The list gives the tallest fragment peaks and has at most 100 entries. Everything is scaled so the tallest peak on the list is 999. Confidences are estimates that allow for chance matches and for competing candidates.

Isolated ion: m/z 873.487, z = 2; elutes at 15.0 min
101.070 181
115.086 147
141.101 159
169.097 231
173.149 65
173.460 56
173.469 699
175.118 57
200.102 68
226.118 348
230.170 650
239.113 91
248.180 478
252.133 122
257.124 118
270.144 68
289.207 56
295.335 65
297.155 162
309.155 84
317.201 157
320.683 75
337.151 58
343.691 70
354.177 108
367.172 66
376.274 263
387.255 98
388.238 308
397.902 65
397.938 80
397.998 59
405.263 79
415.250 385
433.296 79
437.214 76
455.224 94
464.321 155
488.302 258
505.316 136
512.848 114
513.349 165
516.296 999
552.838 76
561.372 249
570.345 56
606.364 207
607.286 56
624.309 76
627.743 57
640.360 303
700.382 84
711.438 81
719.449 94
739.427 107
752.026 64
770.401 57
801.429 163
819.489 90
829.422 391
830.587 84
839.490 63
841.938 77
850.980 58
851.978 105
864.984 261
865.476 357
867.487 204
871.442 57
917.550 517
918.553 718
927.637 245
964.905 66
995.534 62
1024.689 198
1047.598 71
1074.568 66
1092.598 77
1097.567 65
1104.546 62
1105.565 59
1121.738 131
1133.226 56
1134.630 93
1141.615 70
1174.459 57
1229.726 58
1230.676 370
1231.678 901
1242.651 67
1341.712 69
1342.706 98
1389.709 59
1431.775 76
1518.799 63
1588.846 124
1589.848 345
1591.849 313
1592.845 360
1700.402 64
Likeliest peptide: (tmt)-SAQPSEPTLTEK(tmt) (high, 99%)
Modified residues: a TMT 6/10/11-plex tag on the N-terminus and a TMT 6/10/11-plex tag on K12
Calculated mass: 1744.9613 Da
Cleavages seen: 9 of 11
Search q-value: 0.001
Protein: GYF domain-containing protein (CTHT_0064880, G0SG34)
Protein positions: 1089-1100
Organism: Chaetomium thermophilum
Neutral mass: 1744.959 Da
Residues whose order the peaks leave open: P4-S5, P7-T8
Fragment ions: 101.070 -> Imm-Q, 230.170 -> tag ion, 289.207 -> a1, 297.155 -> internal-AQP, 317.201 -> b1, 376.274 -> y1, 388.238 -> b2, 488.302 -> a3, 505.316 -> y2, 516.296 -> b3, 606.364 -> y3, 700.382 -> b5, 719.449 -> y4, 801.429 -> a6, 829.422 -> b6, 917.550 -> y6, 1230.676 -> y9, 1341.712 -> y10-17, 1342.706 -> y10-17 isotope

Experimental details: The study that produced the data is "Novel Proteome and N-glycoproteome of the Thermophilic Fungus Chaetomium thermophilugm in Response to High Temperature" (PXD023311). Sampled organism(s): Thermochaetoides thermophila. Sample conditions: strain: CGMCC 3.17990; material: mycelium; medium: CCM medium; time: 3 days growth; temperature: 30, 50 and 55 °C mixed in one TMT set; fraction: 9. The proteins were cleaved with trypsin. Instrument: Q Exactive Plus; fragmentation: HCD.